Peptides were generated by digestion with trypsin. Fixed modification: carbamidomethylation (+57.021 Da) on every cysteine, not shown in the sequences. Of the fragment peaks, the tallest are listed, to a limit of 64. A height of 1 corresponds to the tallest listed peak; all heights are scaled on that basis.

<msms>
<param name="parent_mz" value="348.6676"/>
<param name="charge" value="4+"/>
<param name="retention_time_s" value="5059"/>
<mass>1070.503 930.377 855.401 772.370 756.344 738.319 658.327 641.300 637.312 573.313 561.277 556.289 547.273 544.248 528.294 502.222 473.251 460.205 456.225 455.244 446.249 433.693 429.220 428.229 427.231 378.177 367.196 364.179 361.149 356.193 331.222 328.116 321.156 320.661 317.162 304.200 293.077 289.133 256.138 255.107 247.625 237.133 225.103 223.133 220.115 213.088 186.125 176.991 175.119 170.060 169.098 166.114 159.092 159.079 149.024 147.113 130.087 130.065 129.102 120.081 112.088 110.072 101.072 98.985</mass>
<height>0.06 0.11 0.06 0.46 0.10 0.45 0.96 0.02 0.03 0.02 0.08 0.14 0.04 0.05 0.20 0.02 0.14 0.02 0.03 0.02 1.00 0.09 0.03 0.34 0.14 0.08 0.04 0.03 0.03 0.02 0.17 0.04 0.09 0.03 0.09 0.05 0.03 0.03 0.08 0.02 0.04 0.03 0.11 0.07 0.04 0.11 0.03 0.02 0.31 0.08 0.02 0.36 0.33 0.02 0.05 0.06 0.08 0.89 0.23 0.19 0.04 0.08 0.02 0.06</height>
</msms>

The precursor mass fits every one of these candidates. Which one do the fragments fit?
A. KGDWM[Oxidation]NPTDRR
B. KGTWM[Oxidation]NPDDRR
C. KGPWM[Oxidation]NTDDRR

B fits best.

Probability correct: 99%
Assigned peaks:
175.12 y1
331.22 y2
166.11 y2^2+
446.25 y3
561.28 y4
658.33 y5
220.12 y5^3+
772.37 y6
460.21 y7^2+
186.13 b2
473.25 b4
237.13 b4^2+
429.22 y3-NH3
544.25 y4-NH3
641.30 y5-NH3
320.66 y5-H2O^2+
321.16 y5-NH3^2+
378.18 y6-NH3^2+
169.10 b2-NH3
455.24 b4-H2O
456.23 b4-NH3
556.29 b5-CH4SO
213.09 internal-PD
328.12 internal-PDD
112.09 imm R-NH3
159.09 imm W